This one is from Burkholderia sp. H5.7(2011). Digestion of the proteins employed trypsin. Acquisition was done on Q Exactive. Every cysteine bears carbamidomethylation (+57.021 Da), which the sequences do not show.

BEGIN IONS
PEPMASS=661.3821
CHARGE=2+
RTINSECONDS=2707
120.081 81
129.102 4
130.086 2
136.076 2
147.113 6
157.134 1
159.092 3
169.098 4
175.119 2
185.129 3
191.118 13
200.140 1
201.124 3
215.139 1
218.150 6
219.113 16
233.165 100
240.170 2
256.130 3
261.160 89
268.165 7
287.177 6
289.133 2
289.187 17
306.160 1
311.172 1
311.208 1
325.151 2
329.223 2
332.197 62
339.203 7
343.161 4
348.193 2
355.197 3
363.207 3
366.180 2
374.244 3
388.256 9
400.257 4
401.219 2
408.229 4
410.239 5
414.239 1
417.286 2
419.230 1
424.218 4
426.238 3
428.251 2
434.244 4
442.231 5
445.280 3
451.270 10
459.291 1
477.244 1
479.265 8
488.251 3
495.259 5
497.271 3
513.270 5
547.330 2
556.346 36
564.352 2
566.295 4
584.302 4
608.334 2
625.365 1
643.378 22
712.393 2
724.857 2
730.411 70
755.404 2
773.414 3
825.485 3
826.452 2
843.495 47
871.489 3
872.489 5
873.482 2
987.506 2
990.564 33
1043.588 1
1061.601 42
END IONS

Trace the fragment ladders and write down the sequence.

The precursor appears at m/z 661.3821 with charge 2+; its neutral mass is 1320.750 Da.

Series: y; read from: C-terminus; start: water plus a proton (19.018):
y1 147.113: +128.095 = K
y2 218.150: +71.037 = A
y3 289.187: +71.037 = A
y4 388.256: +99.069 = V
y5 459.291: +71.035 = A
y6 556.346: +97.055 = P
y7 643.378: +87.032 = S
y 990.564: +347.186 = an unassigned stretch
y 1061.601: +71.037 = A
Spacing between the final y ion and MH+: 260.16 = perhaps F + L/I (order unknown)

b series | from N-terminus | start H+ (1.007):
b2 261.160: +260.153 = perhaps F + L/I (order unknown)
b3 332.197: +71.037 = A
b4 495.259: +163.062 = Y

From b 495.259, y 643.378 and the neutral mass: 184.13 = perhaps A + L/I (order unknown)

From these steps alone: {260.153}AY{184.13}SPAVAAK.

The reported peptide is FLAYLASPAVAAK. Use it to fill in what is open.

260.153 Da is FL, whose residues add up to 260.152.
184.13 Da is LA, whose residues add up to 184.121.
The peptide's calculated mass is 1320.744 Da.

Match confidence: 99%
Ion assignments:
ion	m/z
a2	233.17
b2	261.16
imm F	120.08
b3	332.20
y11	1061.60
y6	556.35
y10	990.56
y7	643.38
y3	289.19
y4	388.26
int. PAV	268.17
int. PAVA	339.20
y1	147.11
y2	218.15
int. PAVAA	410.24
b4	495.26
y1-H2O	129.10
int. PA	169.10
int. LA	185.13
int. ASP	256.13
int. SPAV	355.20
y2-NH3	201.12
int. LAY	348.19
y1-NH3	130.09
imm Y	136.08
y5	459.29
int. LA-CO	157.13
y11-H2O	1043.59
y2-H2O	200.14
int. AYLA	419.23
y7-H2O	625.37